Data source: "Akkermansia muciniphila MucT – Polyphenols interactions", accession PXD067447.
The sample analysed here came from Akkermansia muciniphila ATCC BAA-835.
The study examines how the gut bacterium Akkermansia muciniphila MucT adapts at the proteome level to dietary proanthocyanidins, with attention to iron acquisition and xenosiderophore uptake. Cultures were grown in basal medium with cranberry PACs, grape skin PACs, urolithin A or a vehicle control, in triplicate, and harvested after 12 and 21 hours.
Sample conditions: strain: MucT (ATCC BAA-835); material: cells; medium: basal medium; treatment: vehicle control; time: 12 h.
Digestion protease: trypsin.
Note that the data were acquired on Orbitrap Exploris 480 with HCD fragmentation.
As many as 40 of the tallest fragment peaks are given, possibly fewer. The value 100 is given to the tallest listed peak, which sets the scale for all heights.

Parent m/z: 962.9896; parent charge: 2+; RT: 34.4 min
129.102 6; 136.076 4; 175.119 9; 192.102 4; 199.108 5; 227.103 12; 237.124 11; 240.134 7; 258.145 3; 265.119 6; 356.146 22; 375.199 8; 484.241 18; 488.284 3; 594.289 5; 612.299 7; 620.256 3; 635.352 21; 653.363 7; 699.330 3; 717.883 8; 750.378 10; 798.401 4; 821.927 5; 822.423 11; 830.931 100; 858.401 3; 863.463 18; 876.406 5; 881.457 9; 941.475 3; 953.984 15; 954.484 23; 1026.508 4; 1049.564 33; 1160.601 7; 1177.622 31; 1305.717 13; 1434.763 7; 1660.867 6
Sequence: YTPEEKQSVLDFIAER
Match confidence: 0.99
Mods: none
Molecular formula: C86H133N21O29
Intensity explained: 94%
Cleavages seen: 12 of 15
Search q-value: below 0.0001
Organism: Akkermansia muciniphila
Stretches of unproven order: P3-E4, S8-V9, A14-E15
Marked peaks:
136.076 → imm(Y)
175.119 → y1
199.108 → internal-TP
227.103 → internal-PE
237.124 → a2
240.134 → internal-EK-H2O
258.145 → internal-EK
265.119 → b2
356.146 → internal-PEE
375.199 → y3
484.241 → internal-PEEK
488.284 → y4
612.299 → internal-PEEKQ
620.256 → b5
635.352 → y5
653.363 → y11^2
699.330 → internal-PEEKQS
717.883 → y12^2
750.378 → y6
821.927 → y14-H2O^2
822.423 → y14-NH3^2
830.931 → y14^2
858.401 → b7-H2O
863.463 → y7
876.406 → b7
881.457 → y15^2
953.984 → precursor-H2O^2
954.484 → precursor-H2O^2 iso1
1049.564 → y9
1160.601 → y10-NH3
1177.622 → y10
1305.717 → y11
1434.763 → y12
1660.867 → y14